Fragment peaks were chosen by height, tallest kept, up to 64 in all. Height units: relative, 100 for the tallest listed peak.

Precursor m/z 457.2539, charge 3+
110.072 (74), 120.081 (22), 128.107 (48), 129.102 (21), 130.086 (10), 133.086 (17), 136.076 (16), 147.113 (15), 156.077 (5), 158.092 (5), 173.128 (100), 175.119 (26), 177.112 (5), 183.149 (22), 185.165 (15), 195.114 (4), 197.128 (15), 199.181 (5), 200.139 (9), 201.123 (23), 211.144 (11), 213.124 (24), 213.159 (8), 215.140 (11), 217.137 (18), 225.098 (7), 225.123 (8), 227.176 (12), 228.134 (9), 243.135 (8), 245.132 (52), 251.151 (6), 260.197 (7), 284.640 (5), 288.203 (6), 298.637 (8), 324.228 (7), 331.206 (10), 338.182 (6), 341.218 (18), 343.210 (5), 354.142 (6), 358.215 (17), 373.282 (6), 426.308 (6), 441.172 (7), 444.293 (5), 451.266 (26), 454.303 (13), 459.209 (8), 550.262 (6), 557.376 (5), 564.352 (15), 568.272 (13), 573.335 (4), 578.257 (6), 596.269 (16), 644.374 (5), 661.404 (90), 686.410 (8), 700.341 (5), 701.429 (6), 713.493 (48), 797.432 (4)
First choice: [Acetyl]-LSTDHIPILYR
Certainty: 99%
PTMs: acetylation on the N-terminus; Molecular formula: C63H100N16O18; Calculated mass: 1368.7402 Da; Explained intensity: 41%; Backbone bonds with an ion: 8 of 10; Measured neutral mass: 1368.740 Da; Order taken from the database: L1-S2, T3-D4
Annotated peaks:
  110.072 H immonium
  128.107 a1
  136.076 Y immonium
  158.092 y1-NH3
  175.119 y1
  215.140 a2
  225.123 b2-H2O
  243.135 b2
  298.637 b5^2+
  324.228 internal IPI
  331.206 y5^2+
  338.182 y2
  354.142 internal TDH
  441.172 internal STDH
  451.266 y3
  459.209 b4
  564.352 y4
  568.272 a5
  578.257 b5-H2O
  596.269 b5
  644.374 y5-NH3
  661.404 y5

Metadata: Organism: Homo sapiens. Digestion was done with trypsin. The peptide ions were fragmented by HCD.